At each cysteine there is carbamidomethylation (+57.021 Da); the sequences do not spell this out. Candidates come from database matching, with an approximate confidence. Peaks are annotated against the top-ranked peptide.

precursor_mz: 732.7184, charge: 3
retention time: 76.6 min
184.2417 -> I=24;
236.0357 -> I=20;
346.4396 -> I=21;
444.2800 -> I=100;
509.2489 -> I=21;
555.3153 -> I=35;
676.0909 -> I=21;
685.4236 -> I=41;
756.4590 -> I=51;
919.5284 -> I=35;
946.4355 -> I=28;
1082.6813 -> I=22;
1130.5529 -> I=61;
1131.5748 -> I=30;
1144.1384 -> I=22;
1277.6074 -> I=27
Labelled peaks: 444.2800: y(4) | 685.4236: y(6) +IQ | 756.4590: y(7) +A | 919.5284: y(8) +Y | 946.4355: b(8) | 1130.5529: b(10) +LA | 1277.6074: b(11) +F | 555.3153: y(5)-NH3
Peptide call: GNDQVRFELAFYAIQPSIK
Assignment confidence: probable, 90%
Other possibilities: n/a
Formula: C101H154N26O29
Error: -1.9 ppm
Matched intensity: 68%
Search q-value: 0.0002
Source protein: Argininosuccinate synthase (ASPBRDRAFT_46323, A0A1L9UBH9)
Location: 123-141
Order not shown by the fragments: G1-E8, L9-A10, I14-Q15, P16-K19

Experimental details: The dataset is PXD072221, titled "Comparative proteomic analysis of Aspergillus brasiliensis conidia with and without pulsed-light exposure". The sample comes from Aspergillus brasiliensis CBS 101740. Conditions of this sample: strain: CBS 101740; material: conidia; treatment: pulsed light; dose: 1.24 J/cm2. Enzymatic digestion was performed using trypsin. Which instrument? Q Exactive HF.